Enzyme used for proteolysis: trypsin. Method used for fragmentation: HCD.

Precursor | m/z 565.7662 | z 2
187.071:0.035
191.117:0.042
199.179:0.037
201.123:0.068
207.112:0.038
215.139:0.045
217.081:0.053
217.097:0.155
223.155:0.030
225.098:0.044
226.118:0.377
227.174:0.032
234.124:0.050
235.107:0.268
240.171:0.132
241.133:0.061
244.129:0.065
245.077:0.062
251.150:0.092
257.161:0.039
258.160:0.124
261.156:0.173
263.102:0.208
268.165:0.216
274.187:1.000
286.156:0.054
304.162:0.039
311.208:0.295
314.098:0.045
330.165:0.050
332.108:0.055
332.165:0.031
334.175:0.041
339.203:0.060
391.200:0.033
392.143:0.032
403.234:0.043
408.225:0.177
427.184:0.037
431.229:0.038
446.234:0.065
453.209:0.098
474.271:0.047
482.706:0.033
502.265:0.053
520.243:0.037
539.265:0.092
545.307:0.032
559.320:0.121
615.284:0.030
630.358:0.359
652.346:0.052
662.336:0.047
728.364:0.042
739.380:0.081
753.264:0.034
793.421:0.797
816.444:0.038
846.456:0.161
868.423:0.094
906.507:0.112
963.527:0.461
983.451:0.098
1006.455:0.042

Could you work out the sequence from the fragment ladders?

Charge 2+ and m/z 565.7662 put the neutral mass of the precursor at 1129.518 Da.

In the y series, reading runs from the C-terminus and begins at water plus a proton (19.018):
y2 261.156: +242.138 = a gap consistent with E + L/I, or K + N
y3 408.225: +147.069 = F
y4 539.265: +131.040 = M
y5 652.346: +113.081 = L/I
y6 739.380: +87.034 = S
y7 868.423: +129.043 = E
y8 983.451: +115.028 = D
From the last y ion up to MH+: 147.07 = F

b ladder from the N-terminus, baseline proton = 1.007:
b2 263.102: +262.095 = a gap consistent with D + F, or M + M
b3 392.143: +129.041 = E

Putting the steps together: FDESLMF{242.138}. This is not a full sequence. Each L may be isoleucine.

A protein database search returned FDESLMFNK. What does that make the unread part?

242.138: NK, 242.138 by calculation
Whole peptide: calculated 1129.511 Da, measured 1129.518.

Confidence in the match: 0.90
Fragment assignments:
y2	261.156
y3	408.225
y4	539.265
y5	652.346
y6	739.380
y7	868.423
y8	983.451
b2	263.102
b3	392.143
y2-NH3	244.129
y3-NH3	391.200
a2	235.107